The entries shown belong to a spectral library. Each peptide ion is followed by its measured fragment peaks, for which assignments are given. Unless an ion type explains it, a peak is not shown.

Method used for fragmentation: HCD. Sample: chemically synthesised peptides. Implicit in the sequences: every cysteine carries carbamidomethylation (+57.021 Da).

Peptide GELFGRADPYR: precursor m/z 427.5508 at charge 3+
120.081: 0.053 <imm(F)>
136.076: 0.236 <imm(Y)>
158.092: 0.012 <y1-NH3>
159.076: 0.260 <a2>
175.119: 0.099 <y1>
187.071: 0.270 <b2>
218.119: 0.012 <y3^2>
233.164: 0.041 <internal-LF-CO>
261.159: 0.013 <internal-LF>
272.159: 0.012 <a3>
284.125: 0.019 <internal-ADP>
300.155: 0.043 <b3>
327.834: 0.010 <y8^3>
365.530: 0.015 <y9^3>
400.192: 0.067 <internal-GRAD>
417.224: 0.014 <y3-H2O>
417.714: 0.334 <y7^2>
421.548: 0.036 <parent-H2O^3>
435.235: 0.641 <y3>
482.735: 0.020 <y8-NH3^2>
491.248: 0.843 <y8^2>
539.281: 0.018 <y9-NH3^2>
547.790: 1.000 <y9^2>
603.306: 0.043 <y10-H2O^2>
621.299: 0.020 <y5>
660.346: 0.309 <b6>
817.398: 0.022 <y7-NH3>
Confidence: 99%

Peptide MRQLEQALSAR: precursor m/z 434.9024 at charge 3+
157.133: 0.076 <internal-AL-CO>
158.091: 0.105 <y1-NH3>
159.076: 0.051 <internal-SA>
175.119: 0.363 <y1>
185.128: 0.049 <internal-AL>
208.607: 0.048 <b3^2>
229.129: 0.083 <y2-NH3>
246.156: 0.136 <y2>
271.122: 0.142 <b2-NH3>
288.149: 0.186 <b2>
314.183: 0.151 <y6-H2O^2>
316.161: 0.135 <y3-NH3>
329.671: 0.135 <b5^2>
333.188: 1.000 <y3>
371.190: 0.047 <internal-QLE>
388.213: 0.071 <a3>
393.701: 0.045 <b6^2>
399.180: 0.067 <b3-NH3>
416.207: 0.510 <b3>
428.262: 0.049 <y4-H2O>
429.249: 0.056 <y4-NH3>
446.272: 0.950 <y4>
501.297: 0.287 <a4>
517.309: 0.878 <y5>
529.291: 0.525 <b4>
577.819: 0.047 <y10-NH3^2>
627.358: 0.060 <y6-H2O>
628.342: 0.271 <y6-NH3>
630.340: 0.173 <a5>
645.368: 0.349 <y6>
658.333: 0.594 <b5>
786.393: 0.204 <b6>
829.432: 0.112 <a7>
857.431: 0.114 <b7>
Confidence: 99%

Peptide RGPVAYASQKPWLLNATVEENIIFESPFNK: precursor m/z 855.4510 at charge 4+
120.081: 0.112 <imm(F)>
129.101: 0.091 <y1-H2O>
147.112: 0.083 <y1>
261.157: 0.114 <y2>
373.134: 0.139 <internal-EEN>
505.277: 0.573 <y4>
584.988: 0.081 <b16^3>
592.310: 0.469 <y5>
694.705: 0.101 <b19^3>
721.351: 0.364 <y6>
727.894: 0.125 <b13^2>
737.723: 0.090 <b20^3>
775.734: 0.096 <b21^3>
776.069: 0.166 <b21^3 M+1>
784.441: 0.255 <b14^2>
813.434: 0.911 <b22^3>
850.400: 0.153 <y7-H2O>
868.419: 0.935 <y7>
876.982: 0.250 <b16^2>
918.502: 0.252 <b17-H2O^2>
927.506: 0.269 <b17^2>
930.480: 0.087 <b9>
968.526: 0.143 <b18-NH3^2>
977.038: 0.418 <b18^2>
977.541: 0.554 <b18^2 M+1>
981.504: 1.000 <y8>
1041.565: 0.318 <b19^2>
1094.591: 0.115 <y9>
1106.075: 0.237 <b20^2>
1163.108: 0.740 <b21^2>
1208.628: 0.097 <y10>
1219.648: 0.312 <b22^2>
1276.193: 0.104 <b23^2>
Confidence: 99%

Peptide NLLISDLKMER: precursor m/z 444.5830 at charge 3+
158.092: 0.048 <y1-NH3>
173.129: 0.068 <internal-IS-CO>
175.119: 0.430 <y1>
183.113: 0.374 <internal-IS-H2O>
199.180: 0.627 <internal-LL-CO>
200.139: 1.000 <a2>
201.123: 0.092 <internal-IS>
203.066: 0.058 <internal-SD>
227.175: 0.158 <internal-LL>
228.134: 0.159 <b2>
242.186: 0.085 <internal-LK>
261.090: 0.038 <internal-ME>
273.638: 0.076 <y4-NH3^2>
282.151: 0.081 <y4^2>
298.140: 0.061 <internal-ISD-H2O>
304.161: 0.115 <y2>
316.150: 0.122 <internal-ISD>
338.694: 0.271 <y5^2>
341.218: 0.072 <b3>
396.207: 0.104 <y6^2>
418.177: 0.046 <y3-NH3>
430.718: 0.040 <y7-H2O^2>
435.201: 0.757 <y3>
439.723: 0.436 <y7^2>
496.266: 0.173 <y8^2>
546.272: 0.054 <y4-NH3>
563.297: 0.573 <y4>
659.356: 0.072 <y5-NH3>
676.381: 0.553 <y5>
791.406: 0.232 <y6>
860.436: 0.065 <y7-H2O>
861.418: 0.074 <y7-NH3>
878.440: 0.883 <y7>
991.523: 0.096 <y8>
Confidence: 99%

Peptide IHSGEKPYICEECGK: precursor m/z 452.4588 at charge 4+
110.071: 0.056 <imm(H)>
129.102: 0.228 <y1-H2O>
133.043: 0.452 <imm(C(cam))>
147.113: 0.088 <y1>
204.134: 0.197 <y2>
233.128: 0.110 <internal-PY-CO>
251.150: 0.410 <b2>
261.123: 0.134 <internal-PY>
290.081: 0.084 <internal-CE>
338.183: 0.056 <b3>
364.165: 0.545 <y3>
382.639: 0.115 <y6-H2O^2>
391.644: 0.108 <y6^2>
447.729: 0.195 <b8-H2O^2>
456.732: 0.953 <b8^2>
475.197: 0.300 <y4-H2O>
493.208: 0.469 <y4>
502.303: 0.072 <internal-KPYI>
504.271: 0.085 <b9-H2O^2>
513.275: 1.000 <b9^2>
524.246: 0.129 <b5>
593.290: 0.249 <b10^2>
604.239: 0.315 <y5-H2O>
622.250: 0.522 <y5>
652.342: 0.087 <b6>
657.811: 0.177 <b11^2>
764.270: 0.089 <y6-H2O>
765.257: 0.057 <y6-NH3>
782.281: 0.199 <y6>
Confidence: 99%